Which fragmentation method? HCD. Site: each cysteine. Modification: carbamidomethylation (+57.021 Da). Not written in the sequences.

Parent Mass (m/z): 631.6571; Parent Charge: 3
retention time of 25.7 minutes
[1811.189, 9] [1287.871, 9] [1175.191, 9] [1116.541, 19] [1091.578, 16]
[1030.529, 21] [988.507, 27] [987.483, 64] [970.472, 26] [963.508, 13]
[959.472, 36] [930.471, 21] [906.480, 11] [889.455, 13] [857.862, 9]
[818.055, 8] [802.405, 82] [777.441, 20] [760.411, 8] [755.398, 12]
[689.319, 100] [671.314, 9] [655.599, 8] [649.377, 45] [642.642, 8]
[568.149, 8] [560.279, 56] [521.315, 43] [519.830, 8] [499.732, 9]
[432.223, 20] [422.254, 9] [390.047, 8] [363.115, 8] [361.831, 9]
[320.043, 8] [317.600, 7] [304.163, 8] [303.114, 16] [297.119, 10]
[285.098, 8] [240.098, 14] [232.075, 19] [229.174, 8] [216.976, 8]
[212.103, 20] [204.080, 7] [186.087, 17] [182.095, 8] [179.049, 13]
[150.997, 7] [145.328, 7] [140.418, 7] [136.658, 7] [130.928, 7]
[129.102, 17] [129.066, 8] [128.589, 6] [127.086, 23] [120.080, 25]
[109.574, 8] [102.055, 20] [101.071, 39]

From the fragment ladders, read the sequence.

The precursor ion at m/z 631.6571 carries charge 3+, so its neutral mass is 1891.949 Da.

y ladder from the C-terminus, baseline water + proton = 19.018:
y2 304.163: +285.145 = perhaps E + R, or V + W (order unknown)
y3 432.223: +128.060 = Q
y4 560.279: +128.056 = Q
y5 689.319: +129.040 = E
y6 802.405: +113.086 = L/I
y7 930.471: +128.066 = Q
y8 987.483: +57.012 = G
y9 1116.541: +129.058 = E
Between the last y ion and the whole peptide (MH+): 776.42 = an unresolved gap

b ions read from the N-terminal end; the starting point is a proton (1.007):
b ion 422.254: +421.247 = an unresolved gap
b ion 521.315: +99.061 = V
b ion 649.377: +128.062 = Q
b ion 777.441: +128.064 = Q
b ion 906.480: +129.039 = E
b ion 963.508: +57.028 = G
b ion 1091.578: +128.070 = Q

So far the sequence reads [421.247]VQQEGQLEQQ[285.145], with masses in place of the unread parts. I and L are not distinguished.

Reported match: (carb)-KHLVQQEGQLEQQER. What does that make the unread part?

421.247: (carb)-KHL, 421.244 by calculation
285.145: ER, 285.144 by calculation
Its calculated mass is 1891.950 Da, and the precursor gives 1891.949.

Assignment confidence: 98%
Annotation: [(101.071, "imm(Q)"), (102.055, "imm(E)"), (186.087, "internal-GQ"), (304.163, "y2"), (422.254, "b3"), (432.223, "y3"), (521.315, "b4"), (560.279, "y4"), (649.377, "b5"), (671.314, "y5-18"), (689.319, "y5"), (760.411, "b6-17"), (777.441, "b6"), (802.405, "y6"), (889.455, "b7-17"), (906.480, "b7"), (930.471, "y7"), (963.508, "b8"), (970.472, "y8-17"), (987.483, "y8"), (1091.578, "b9"), (1116.541, "y9")]